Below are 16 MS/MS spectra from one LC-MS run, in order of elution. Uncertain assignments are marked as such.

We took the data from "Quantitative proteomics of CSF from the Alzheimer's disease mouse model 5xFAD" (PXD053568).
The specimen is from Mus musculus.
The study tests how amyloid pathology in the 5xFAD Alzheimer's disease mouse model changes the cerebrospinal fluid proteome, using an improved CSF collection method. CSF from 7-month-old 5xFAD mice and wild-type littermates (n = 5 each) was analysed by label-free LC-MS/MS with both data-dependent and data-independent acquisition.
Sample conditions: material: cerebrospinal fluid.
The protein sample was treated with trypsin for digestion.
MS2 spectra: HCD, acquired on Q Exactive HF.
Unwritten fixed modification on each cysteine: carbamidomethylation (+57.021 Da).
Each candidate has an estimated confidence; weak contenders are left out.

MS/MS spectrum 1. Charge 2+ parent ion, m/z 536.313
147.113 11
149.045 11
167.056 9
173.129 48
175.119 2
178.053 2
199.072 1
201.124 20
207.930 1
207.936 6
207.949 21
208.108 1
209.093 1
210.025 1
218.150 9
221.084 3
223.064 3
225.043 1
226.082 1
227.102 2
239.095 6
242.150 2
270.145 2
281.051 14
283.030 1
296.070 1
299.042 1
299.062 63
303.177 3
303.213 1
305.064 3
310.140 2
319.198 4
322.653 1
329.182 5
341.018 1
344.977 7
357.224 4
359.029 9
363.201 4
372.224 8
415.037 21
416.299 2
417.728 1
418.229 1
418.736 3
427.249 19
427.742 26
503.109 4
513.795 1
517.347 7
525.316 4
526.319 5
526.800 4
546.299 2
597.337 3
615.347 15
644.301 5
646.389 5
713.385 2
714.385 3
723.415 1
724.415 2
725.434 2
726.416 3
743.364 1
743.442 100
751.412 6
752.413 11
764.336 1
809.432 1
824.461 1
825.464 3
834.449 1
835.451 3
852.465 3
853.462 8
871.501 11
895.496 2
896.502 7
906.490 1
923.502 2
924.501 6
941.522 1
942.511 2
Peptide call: SLQPETLRK
P(correct): 99%
Peak labels: 147.113: y1, 173.129: a2, 201.124: b2, 209.093: internal-PE-H2O, 227.102: internal-PE, 242.150: internal-LQ, 303.213: y2, 329.182: b3, 372.224: y6++, 416.299: y3, 427.249: y7-H2O++, 427.742: y7-NH3++, 517.347: y4, 597.337: internal-PETLR, 646.389: y5, 725.434: y6-H2O, 726.416: y6-NH3, 743.442: y6, 871.501: y7

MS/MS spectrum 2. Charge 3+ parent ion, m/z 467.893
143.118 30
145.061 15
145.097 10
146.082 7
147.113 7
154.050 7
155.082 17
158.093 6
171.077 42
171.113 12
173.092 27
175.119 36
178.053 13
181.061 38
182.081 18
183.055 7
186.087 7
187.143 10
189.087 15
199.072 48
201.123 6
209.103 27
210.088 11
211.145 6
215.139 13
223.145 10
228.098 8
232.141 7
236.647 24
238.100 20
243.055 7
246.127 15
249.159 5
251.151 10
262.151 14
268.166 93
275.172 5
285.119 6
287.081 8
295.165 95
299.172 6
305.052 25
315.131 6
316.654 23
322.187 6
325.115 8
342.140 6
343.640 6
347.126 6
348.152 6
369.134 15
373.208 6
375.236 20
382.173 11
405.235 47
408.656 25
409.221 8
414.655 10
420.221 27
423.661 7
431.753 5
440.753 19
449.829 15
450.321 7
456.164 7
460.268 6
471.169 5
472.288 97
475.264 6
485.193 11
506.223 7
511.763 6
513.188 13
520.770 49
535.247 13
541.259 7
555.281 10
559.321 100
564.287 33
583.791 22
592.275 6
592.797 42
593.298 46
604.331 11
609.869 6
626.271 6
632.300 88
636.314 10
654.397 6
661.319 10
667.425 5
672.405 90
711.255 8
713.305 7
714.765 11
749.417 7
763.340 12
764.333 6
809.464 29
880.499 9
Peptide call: ESGSCAHLSPLSR at M+1
P(correct): 99%
Peak labels: 158.093: y1-NH3, 175.119: y1, 189.087: a2, 199.072: b2-H2O, 236.647: y4++, 262.151: y2, 322.187: internal-AHL, 369.134: internal-CAH, 375.236: y3, 405.235: y7++, 409.221: internal-AHLS, 431.753: y8-H2O++, 440.753: y8++, 456.164: internal-SCAH, 472.288: y4, 511.763: y9-H2O++, 520.770: y9++, 555.281: y10-H2O++, 559.321: y5, 564.287: y10++, 583.791: y11-H2O++, 592.797: y11++, 593.298: y11++ isotope, 636.314: y12++, 654.397: y6-H2O, 672.405: y6, 711.255: b7-H2O, 809.464: y7, 880.499: y8

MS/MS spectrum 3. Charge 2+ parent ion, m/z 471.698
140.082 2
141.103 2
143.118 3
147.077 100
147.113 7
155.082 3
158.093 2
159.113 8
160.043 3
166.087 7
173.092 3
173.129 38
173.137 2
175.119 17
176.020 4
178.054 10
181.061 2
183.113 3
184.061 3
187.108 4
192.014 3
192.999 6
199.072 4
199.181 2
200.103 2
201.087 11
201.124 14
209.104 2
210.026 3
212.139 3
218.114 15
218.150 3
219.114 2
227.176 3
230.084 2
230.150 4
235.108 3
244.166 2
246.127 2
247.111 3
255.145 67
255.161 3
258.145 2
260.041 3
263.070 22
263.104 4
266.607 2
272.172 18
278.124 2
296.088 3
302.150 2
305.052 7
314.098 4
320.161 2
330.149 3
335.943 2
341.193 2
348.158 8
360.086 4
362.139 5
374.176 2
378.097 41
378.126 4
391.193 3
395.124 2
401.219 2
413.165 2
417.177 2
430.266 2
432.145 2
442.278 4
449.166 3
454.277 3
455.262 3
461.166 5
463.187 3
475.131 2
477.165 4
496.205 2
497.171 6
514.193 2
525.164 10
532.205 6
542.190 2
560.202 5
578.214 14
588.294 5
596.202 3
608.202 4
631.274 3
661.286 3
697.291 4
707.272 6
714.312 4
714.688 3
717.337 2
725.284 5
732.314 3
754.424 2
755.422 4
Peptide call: TVM(ox)DDFAQ
P(correct): 99%
Peak labels: 147.077: y1, 173.129: a2, 183.113: b2-H2O, 200.103: y2-H2O, 201.087: y2-NH3, 201.124: b2, 218.114: y2, 219.114: y2 isotope, 320.161: a3, 330.149: b3-H2O, 348.158: b3, 362.139: internal-VM(ox)D, 378.097: internal-M(ox)DD, 449.166: internal-DDFA, 463.187: b4, 477.165: internal-VM(ox)DD, 525.164: internal-M(ox)DDF, 560.202: b5-H2O, 578.214: b5, 661.286: b6-CH4SO, 697.291: a6, 707.272: b6-H2O, 725.284: b6

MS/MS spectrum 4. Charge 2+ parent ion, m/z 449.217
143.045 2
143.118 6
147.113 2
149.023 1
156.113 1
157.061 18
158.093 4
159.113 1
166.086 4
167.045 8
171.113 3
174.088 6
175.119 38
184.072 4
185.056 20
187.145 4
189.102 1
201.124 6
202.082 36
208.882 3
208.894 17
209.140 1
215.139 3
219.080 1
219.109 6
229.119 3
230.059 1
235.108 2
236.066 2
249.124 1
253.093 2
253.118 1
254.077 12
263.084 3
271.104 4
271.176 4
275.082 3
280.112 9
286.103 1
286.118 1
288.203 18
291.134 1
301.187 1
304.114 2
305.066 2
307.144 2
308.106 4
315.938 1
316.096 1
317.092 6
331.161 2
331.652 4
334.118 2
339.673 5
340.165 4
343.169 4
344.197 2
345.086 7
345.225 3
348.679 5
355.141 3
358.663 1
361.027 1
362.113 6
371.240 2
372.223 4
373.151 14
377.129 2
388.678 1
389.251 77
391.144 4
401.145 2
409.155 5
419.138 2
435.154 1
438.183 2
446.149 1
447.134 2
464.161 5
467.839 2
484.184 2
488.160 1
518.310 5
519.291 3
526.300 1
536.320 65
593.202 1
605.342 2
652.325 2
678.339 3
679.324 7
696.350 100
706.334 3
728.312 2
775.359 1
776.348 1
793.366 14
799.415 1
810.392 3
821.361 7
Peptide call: SNCFTIR
P(correct): 99%
Peak labels: 158.093: y1-NH3, 174.088: a2, 175.119: y1, 184.072: b2-H2O, 185.056: b2-NH3, 187.145: internal-TI-CO, 202.082: b2, 215.139: internal-TI, 249.124: internal-FT, 271.176: y2-NH3, 275.082: internal-NC, 280.112: internal-CF-CO, 288.203: y2, 308.106: internal-CF, 334.118: a3, 339.673: y5-H2O++, 340.165: y5-NH3++, 345.086: b3-NH3, 348.679: y5++, 362.113: b3, 371.240: y3-H2O, 372.223: y3-NH3, 389.251: y3, 391.144: internal-CFT-H2O, 409.155: internal-CFT, 518.310: y4-H2O, 519.291: y4-NH3, 536.320: y4, 593.202: b5-NH3, 678.339: y5-H2O, 679.324: y5-NH3, 696.350: y5, 793.366: y6-NH3, 810.392: y6

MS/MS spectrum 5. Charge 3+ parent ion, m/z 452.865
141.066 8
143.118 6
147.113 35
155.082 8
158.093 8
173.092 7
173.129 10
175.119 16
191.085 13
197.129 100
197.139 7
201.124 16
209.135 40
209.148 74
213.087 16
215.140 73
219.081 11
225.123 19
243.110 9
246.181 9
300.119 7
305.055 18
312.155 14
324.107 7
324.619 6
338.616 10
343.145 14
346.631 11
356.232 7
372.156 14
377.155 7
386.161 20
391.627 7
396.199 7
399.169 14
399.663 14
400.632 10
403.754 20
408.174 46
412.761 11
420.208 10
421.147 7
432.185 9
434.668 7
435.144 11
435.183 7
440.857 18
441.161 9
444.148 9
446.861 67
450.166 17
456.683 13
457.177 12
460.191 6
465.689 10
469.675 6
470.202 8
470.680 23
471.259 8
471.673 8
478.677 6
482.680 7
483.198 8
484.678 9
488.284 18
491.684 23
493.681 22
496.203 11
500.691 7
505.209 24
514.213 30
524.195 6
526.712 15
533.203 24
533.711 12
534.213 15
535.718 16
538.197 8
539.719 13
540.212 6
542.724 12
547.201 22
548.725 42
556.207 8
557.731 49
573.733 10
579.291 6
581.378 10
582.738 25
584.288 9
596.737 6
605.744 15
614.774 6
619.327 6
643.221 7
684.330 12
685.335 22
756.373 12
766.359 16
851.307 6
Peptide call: ELSPDGTMNQVK and a calcium ion in place of two protons (+37.947 Da), position not fixed by the fragments
P(correct): 90%
Peak labels: 147.113: y1, 215.140: a2, 225.123: b2-H2O, 246.181: y2, 312.155: b3-H2O, 343.145: y9+++, 356.232: y3-H2O, 372.156: y10+++, 446.861: precursor-H2O+++, 456.683: y8-H2O++, 457.177: y8-NH3++, 465.689: y8++, 471.259: y4-NH3, 488.284: y4, 505.209: y9-H2O++, 514.213: y9++, 548.725: y10-H2O++, 557.731: y10++, 619.327: y5

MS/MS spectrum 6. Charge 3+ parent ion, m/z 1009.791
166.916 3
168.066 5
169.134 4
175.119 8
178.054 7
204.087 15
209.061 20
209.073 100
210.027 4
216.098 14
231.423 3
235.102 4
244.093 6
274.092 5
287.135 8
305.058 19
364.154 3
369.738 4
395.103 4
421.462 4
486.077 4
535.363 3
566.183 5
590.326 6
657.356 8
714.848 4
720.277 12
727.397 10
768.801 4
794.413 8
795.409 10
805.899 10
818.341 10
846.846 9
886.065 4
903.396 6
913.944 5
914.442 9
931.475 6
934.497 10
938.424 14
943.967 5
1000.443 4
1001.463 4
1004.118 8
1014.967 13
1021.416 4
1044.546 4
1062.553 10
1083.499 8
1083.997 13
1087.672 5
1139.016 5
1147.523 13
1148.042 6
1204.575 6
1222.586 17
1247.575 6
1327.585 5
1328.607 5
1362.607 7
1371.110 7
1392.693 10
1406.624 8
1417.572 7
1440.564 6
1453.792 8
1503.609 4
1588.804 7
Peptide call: SQASCSLQHSDSEPVGICQGSTVQSSLR with a sodium ion in place of a proton (+21.982 Da) (unlocalised)
P(correct): 90%
Peak labels: 175.119: y1, 216.098: b2, 287.135: b3, 590.326: y5, 720.277: b13++, 768.801: b14++, 818.341: b15++, 846.846: b16++, 903.396: b17++, 913.944: y17++, 914.442: y17++ isotope, 934.497: y9, 1004.118: precursor-NH3+++, 1014.967: y19++, 1044.546: y10-H2O, 1062.553: y10, 1083.499: y20++, 1083.997: y20++ isotope, 1139.016: y21-NH3++, 1147.523: y21++, 1204.575: y11-H2O, 1222.586: y11, 1247.575: y23++, 1327.585: y24++, 1362.607: y25-NH3++, 1371.110: y25++, 1392.693: y13, 1406.624: y26++, 1588.804: y15

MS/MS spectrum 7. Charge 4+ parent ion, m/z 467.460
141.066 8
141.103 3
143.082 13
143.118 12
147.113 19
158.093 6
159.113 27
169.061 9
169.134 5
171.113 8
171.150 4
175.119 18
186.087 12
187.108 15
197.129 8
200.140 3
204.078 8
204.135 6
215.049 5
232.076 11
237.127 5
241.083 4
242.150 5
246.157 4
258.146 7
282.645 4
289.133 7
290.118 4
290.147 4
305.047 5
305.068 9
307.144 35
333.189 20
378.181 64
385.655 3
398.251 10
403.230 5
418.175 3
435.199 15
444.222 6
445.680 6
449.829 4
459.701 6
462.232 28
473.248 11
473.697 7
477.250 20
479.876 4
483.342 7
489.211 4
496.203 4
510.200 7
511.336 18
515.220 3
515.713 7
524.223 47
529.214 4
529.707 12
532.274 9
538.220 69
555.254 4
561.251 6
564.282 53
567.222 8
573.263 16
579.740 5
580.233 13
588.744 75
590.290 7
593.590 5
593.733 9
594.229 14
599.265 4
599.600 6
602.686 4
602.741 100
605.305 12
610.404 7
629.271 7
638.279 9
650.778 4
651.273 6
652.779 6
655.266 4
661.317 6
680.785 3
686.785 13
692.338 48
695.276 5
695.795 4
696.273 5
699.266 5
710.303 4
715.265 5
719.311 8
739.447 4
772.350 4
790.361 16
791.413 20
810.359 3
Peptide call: ANLMHNLGGEEVSVACK, carrying a calcium ion in place of two protons (+37.947 Da) at an undetermined site
P(correct): 90%
Peak labels: 147.113: y1, 158.093: a2, 169.061: b2-NH3, 186.087: b2, 258.146: internal-SVA, 282.645: y5++, 289.133: y2-H2O, 290.118: y2-NH3, 307.144: y2, 378.181: y3, 418.175: internal-SVAC, 477.250: y4, 479.876: y13+++, 529.214: b10-H2O++, 529.707: b10-NH3++, 538.220: b10++, 561.251: y15+++, 564.282: y5, 593.733: b11-H2O++, 594.229: b11-NH3++, 599.265: y16+++, 599.600: y16+++ isotope, 602.741: b11++, 650.778: y12++, 686.785: b13-H2O++, 695.795: b13++, 710.303: y13-H2O++, 719.311: y13++

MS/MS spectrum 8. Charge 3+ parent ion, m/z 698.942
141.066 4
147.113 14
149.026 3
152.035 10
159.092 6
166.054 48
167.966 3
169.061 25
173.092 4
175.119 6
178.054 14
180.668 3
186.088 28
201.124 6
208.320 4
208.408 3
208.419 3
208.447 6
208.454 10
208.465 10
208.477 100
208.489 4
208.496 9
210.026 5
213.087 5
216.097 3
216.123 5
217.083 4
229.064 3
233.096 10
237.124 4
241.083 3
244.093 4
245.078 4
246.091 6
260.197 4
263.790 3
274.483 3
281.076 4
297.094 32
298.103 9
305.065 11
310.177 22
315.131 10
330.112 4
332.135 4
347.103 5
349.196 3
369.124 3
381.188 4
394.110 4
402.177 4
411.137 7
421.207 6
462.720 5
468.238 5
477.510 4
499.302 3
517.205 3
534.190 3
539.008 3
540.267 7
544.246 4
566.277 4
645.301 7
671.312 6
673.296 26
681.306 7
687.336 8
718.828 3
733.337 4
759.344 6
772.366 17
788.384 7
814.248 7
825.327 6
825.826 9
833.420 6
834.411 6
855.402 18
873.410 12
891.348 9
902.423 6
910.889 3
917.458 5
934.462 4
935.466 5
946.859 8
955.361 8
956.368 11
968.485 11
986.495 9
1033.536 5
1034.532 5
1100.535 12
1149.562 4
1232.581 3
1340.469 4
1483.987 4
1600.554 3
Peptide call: GQEMCADYSENTFTEYK with a sodium ion in place of a proton (+21.982 Da) (unlocalised)
P(correct): 90%
Peak labels: 147.113: y1, 169.061: b2-NH3, 186.088: b2, 298.103: b3-NH3, 310.177: y2, 315.131: b3, 421.207: y3-H2O, 540.267: y4, 687.336: y5, 788.384: y6, 814.248: b7, 825.327: y13++, 825.826: y13++ isotope, 902.423: y7, 946.859: y15-NH3++, 955.361: y15++

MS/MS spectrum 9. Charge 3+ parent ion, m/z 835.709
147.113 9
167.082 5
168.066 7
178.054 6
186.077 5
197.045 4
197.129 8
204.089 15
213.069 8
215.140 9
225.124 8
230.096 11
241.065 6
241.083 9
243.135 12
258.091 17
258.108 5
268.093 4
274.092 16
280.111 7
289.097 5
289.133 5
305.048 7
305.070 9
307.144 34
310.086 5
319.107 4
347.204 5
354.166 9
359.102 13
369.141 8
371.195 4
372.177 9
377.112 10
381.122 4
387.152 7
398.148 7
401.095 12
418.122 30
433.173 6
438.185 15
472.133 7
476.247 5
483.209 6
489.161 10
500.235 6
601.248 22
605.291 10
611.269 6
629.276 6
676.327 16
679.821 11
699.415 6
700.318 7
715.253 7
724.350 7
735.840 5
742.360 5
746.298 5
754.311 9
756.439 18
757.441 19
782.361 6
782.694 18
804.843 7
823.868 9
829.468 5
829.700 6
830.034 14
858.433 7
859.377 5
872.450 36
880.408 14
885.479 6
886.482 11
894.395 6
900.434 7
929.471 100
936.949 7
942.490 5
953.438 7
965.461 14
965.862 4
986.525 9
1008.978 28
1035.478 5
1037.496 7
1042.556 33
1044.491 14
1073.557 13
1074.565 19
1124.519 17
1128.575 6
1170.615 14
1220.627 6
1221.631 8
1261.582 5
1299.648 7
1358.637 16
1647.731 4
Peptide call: CPCASGLLCQPHSHSLVYMCK
P(correct): 99%
Peak labels: 147.113: y1, 230.096: a2, 258.091: b2, 289.133: y2-H2O, 307.144: y2, 319.107: internal-CAS, 418.122: b3, 438.185: y3, 489.161: b4, 601.248: y4, 679.821: y11++, 700.318: y5, 746.298: b7, 782.361: y20+++, 823.868: y13++, 829.700: precursor-H2O+++, 830.034: precursor-NH3+++, 859.377: b8, 880.408: y14++, 894.395: b16-H2O++, 900.434: y7, 936.949: y15++, 965.461: y16++, 1008.978: y17++, 1037.496: y8, 1044.491: y18++, 1124.519: y9, 1261.582: y10, 1358.637: y11

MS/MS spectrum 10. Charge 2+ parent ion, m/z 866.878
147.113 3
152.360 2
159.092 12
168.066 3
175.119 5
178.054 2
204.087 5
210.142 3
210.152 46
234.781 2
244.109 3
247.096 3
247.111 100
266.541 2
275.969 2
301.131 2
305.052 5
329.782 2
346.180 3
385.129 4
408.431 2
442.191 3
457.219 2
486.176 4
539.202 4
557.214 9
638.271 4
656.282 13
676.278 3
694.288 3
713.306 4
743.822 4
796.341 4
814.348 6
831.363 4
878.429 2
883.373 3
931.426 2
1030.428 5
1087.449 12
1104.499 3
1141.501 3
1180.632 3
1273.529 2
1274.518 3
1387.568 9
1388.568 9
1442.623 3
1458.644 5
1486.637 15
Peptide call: SCHTAVGTSEGWNVPM
P(correct): 99%
Peak labels: 159.092: imm W, 244.109: internal-GW, 247.111: y2, 301.131: internal-WN, 346.180: y3, 385.129: b3, 442.191: b9-H2O++, 457.219: internal-GWNV, 486.176: b4, 539.202: b5-H2O, 557.214: b5, 638.271: b6-H2O, 656.282: b6, 694.288: b13++, 713.306: b7, 743.822: b14++, 796.341: b8-H2O, 814.348: b8, 883.373: b9-H2O, 1030.428: b10, 1087.449: b11, 1273.529: b12, 1387.568: b13, 1388.568: b13 isotope, 1458.644: a14, 1486.637: b14

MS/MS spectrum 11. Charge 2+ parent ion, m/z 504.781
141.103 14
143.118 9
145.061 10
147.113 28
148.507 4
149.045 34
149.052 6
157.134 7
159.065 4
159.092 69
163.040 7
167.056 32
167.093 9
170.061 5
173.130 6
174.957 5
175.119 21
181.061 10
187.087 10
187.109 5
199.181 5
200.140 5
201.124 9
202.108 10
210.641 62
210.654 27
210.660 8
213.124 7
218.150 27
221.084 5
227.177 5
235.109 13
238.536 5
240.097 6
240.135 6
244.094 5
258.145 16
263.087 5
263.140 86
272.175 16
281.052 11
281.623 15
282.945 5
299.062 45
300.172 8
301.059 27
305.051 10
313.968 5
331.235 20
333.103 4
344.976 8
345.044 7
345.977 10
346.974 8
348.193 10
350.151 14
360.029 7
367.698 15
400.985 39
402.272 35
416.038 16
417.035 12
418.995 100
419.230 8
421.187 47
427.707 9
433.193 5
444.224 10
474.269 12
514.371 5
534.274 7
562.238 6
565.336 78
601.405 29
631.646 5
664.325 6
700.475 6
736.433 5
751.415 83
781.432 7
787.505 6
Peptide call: SGLWYAIAK
P(correct): 99%
Peak labels: 145.061: b2, 147.113: y1, 159.092: imm W, 200.140: y2-H2O, 201.124: y2-NH3, 218.150: y2, 240.135: b3-H2O, 258.145: b3, 331.235: y3, 348.193: internal-YAI, 367.698: y6-NH3++, 402.272: y4, 419.230: internal-YAIA, 421.187: internal-WYA, 444.224: b4, 534.274: internal-LWYA, 565.336: y5, 751.415: y6

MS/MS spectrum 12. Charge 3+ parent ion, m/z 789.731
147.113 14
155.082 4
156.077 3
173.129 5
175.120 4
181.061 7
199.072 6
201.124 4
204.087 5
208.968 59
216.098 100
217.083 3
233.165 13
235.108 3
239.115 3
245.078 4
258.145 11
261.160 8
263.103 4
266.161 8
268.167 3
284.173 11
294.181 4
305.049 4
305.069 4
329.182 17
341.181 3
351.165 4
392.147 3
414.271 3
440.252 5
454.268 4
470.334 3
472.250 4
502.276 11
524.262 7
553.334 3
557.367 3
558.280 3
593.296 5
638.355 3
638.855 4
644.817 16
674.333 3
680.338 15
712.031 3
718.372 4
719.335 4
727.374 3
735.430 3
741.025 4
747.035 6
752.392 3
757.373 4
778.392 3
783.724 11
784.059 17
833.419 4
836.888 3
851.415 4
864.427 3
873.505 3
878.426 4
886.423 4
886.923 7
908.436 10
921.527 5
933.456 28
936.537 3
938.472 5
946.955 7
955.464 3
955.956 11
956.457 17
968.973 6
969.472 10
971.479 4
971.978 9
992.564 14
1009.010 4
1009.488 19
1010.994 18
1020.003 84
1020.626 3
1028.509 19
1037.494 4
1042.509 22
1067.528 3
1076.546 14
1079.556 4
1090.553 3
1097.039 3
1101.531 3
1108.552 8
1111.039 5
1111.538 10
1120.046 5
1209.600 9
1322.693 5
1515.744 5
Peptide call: SQLPGIVAGGRDDLYVSDAFHK with a sodium ion in place of a proton (+21.982 Da) (unlocalised)
P(correct): 40%
Peak labels: 147.113: y1, 155.082: internal-PG, 199.072: b2-NH3, 216.098: b2, 266.161: y2-H2O, 268.167: internal-LPG, 284.173: y2, 329.182: b3, 502.276: y4, 644.817: b13++, 680.338: y19+++, 783.724: precursor-H2O+++, 784.059: precursor-NH3+++, 836.888: y15++, 886.423: y16++, 886.923: y16++ isotope, 933.456: b18++, 968.973: b19++, 969.472: b19++ isotope, 971.479: y18++, 971.978: y18++ isotope, 1010.994: y19-H2O++, 1020.003: y19++, 1042.509: b20++, 1076.546: y20++, 1079.556: y9, 1111.039: b21++, 1111.538: b21++ isotope

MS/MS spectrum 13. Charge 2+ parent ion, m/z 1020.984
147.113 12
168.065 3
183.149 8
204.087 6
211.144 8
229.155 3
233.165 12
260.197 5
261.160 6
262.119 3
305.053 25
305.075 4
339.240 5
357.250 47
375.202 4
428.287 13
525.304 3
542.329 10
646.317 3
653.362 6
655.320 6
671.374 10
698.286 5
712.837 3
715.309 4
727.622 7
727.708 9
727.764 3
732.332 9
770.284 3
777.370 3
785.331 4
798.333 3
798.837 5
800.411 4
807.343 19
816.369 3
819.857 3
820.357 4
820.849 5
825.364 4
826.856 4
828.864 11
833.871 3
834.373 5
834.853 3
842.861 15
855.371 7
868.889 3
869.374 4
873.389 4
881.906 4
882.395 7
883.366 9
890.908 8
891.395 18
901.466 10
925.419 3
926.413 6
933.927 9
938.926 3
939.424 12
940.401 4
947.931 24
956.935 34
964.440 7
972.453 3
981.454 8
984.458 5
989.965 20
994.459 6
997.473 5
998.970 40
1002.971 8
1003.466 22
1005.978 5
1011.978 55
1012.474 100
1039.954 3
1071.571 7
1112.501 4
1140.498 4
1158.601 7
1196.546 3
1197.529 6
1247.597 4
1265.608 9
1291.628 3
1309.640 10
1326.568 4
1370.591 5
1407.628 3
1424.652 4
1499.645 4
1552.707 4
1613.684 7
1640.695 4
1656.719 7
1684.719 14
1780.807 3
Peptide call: no confident match

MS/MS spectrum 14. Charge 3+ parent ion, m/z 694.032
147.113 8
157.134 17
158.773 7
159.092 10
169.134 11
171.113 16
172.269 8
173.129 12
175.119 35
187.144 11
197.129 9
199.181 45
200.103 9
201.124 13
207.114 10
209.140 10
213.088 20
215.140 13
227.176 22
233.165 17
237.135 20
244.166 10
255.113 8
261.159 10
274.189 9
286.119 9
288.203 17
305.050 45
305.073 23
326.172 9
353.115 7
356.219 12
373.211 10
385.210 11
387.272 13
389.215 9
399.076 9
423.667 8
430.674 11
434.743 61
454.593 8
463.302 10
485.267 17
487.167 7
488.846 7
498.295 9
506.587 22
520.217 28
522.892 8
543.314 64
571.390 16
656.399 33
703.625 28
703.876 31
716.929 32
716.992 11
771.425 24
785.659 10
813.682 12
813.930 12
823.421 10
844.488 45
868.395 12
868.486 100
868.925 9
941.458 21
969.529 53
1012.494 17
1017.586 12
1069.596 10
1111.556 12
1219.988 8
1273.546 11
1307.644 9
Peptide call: LLEAAQEEGAVTPDLPGLEK
P(correct): 99%
Peak labels: 147.113: y1, 199.181: a2, 227.176: b2, 326.172: internal-PDL, 356.219: b3, 385.210: internal-LEAA, 434.743: y8++, 485.267: y9++, 498.295: b5, 543.314: y5, 656.399: y6, 771.425: y7, 868.486: y8, 941.458: b9, 969.529: y9, 1012.494: b10, 1111.556: b11

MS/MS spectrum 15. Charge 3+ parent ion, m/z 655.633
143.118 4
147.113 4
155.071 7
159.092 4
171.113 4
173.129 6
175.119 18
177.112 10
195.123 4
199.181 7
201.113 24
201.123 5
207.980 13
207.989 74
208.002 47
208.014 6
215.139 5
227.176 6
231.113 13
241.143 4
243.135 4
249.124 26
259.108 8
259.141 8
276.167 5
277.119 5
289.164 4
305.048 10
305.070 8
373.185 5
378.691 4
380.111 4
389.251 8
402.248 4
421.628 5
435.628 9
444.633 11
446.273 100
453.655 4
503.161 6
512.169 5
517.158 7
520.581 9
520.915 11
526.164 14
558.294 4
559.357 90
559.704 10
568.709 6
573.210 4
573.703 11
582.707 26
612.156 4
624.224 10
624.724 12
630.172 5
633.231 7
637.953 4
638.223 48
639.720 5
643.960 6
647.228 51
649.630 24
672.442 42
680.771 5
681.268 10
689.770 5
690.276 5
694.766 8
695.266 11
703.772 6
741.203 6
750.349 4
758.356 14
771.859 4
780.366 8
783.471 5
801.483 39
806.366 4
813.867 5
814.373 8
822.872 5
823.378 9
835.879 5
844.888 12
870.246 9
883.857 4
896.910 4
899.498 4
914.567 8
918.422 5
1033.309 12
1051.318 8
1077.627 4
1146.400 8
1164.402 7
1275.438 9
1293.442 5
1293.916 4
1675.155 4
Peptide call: EFEGEEEYLEILGITR with a calcium ion in place of two protons (+37.947 Da); the site is not settled
P(correct): 90%
Peak labels: 143.118: internal-LG-CO, 171.113: internal-LG, 175.119: y1, 199.181: internal-IL-CO, 215.139: internal-IT, 227.176: internal-IL, 243.135: internal-LE, 249.124: a2, 259.108: b2-H2O, 259.141: y2-NH3, 276.167: y2, 277.119: b2, 389.251: y3, 446.273: y4, 520.581: y13+++, 520.915: y13+++ isotope, 559.357: y5, 612.156: b5-H2O, 630.172: b5, 649.630: precursor-H2O+++, 672.442: y6, 741.203: b6-H2O, 771.859: y13-NH3++, 780.366: y13++, 783.471: y7-H2O, 801.483: y7, 835.879: y14-H2O++, 844.888: y14++, 870.246: b7-H2O, 914.567: y8, 918.422: y15++, 1033.309: b8-H2O, 1051.318: b8, 1077.627: y9, 1146.400: b9-H2O, 1164.402: b9, 1275.438: b10-H2O, 1293.442: b10

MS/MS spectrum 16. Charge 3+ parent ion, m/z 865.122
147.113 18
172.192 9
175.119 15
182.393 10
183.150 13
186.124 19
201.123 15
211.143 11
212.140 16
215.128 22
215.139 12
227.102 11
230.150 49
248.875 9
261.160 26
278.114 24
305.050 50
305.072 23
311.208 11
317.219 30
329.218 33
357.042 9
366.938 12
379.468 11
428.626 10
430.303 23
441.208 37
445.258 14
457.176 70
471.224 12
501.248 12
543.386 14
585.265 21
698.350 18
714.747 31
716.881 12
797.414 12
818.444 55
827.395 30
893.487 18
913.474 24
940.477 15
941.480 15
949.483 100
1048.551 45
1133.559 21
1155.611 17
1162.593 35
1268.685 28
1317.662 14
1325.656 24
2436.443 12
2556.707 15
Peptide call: TKVPPFENIELYNVMCDLLGLK
P(correct): 99%
Peak labels: 147.113: y1, 212.140: b2-H2O, 230.150: b2, 278.114: internal-YN, 311.208: b3-H2O, 317.219: y3, 329.218: b3, 430.303: y4, 471.224: internal-PPFE, 543.386: y5, 585.265: internal-PPFEN, 698.350: internal-PPFENI, 818.444: y7, 913.474: b8, 949.483: y8, 1048.551: y9, 1155.611: b10, 1162.593: y10, 1268.685: b11, 1325.656: y11